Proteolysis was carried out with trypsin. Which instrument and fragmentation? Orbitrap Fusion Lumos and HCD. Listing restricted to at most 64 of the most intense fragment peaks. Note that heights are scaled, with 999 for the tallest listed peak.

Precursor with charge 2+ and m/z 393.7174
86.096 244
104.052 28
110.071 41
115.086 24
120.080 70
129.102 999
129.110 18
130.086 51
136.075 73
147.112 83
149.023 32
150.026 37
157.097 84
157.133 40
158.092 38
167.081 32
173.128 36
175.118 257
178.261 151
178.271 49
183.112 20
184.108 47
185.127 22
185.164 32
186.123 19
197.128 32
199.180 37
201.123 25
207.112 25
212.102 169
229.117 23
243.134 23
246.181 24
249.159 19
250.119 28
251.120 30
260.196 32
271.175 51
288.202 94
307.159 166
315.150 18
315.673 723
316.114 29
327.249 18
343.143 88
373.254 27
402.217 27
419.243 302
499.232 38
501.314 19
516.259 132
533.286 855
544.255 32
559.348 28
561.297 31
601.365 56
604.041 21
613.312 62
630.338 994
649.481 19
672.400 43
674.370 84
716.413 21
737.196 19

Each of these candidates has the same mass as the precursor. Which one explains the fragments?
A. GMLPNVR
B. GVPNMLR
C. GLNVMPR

B
Series b and y, matched ions: 1 for A, 8 for B and 1 for C.

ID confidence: 99%
Peak labels: 86.096 immonium L/I; 104.052 immonium M; 129.102 a(2); 157.097 b(2); 158.092 y(1)-17; 175.118 y(1); 184.108 int. PN-28; 197.128 int. VP; 212.102 int. PN; 271.175 y(2)-17; 288.202 y(2); 307.159 y(5)-17^2; 315.673 y(5)^2; 343.143 int. PNM; 402.217 y(3)-17; 419.243 y(3); 499.232 b(5); 516.259 y(4)-17; 533.286 y(4); 613.312 y(5)-17; 630.338 y(5)